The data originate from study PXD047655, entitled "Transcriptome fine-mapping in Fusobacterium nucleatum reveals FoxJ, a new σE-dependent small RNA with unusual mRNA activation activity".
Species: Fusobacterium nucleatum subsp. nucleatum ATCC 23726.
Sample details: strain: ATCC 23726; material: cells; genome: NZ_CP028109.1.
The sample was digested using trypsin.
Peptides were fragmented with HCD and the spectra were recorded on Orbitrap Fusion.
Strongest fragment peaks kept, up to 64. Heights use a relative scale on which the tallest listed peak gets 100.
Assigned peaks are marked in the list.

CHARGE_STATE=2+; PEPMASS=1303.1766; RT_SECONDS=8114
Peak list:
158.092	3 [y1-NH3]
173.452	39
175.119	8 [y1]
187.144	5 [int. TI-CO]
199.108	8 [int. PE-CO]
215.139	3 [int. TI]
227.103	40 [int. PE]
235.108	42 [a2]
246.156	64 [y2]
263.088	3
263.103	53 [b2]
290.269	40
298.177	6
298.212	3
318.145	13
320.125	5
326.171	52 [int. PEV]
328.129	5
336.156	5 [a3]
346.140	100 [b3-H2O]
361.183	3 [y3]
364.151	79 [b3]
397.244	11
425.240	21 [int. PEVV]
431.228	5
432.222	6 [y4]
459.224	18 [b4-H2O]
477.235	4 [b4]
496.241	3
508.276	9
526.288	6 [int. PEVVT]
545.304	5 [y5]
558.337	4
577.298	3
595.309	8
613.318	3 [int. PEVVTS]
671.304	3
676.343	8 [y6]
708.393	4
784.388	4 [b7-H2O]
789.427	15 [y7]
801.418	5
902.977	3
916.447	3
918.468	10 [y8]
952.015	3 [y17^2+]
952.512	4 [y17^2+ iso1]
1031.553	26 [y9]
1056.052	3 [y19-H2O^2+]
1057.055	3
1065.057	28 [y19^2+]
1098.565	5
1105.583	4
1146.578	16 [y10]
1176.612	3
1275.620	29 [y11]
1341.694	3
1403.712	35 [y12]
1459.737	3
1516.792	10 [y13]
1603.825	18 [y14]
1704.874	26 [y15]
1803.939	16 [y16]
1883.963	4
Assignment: DFTIPEVVTSIKEDIELMLADAR (confidence 99%)
PTMs: none
Elemental formula: C115H189N27O39S
Mass error: +1.1 ppm
Bond coverage: 20 of 22
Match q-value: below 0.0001
Source protein: Ferritin-like protein (HMPREF0397_0956, D5RCM1)
Taxon: Fusobacterium nucleatum
Neutral mass: 2604.339 Da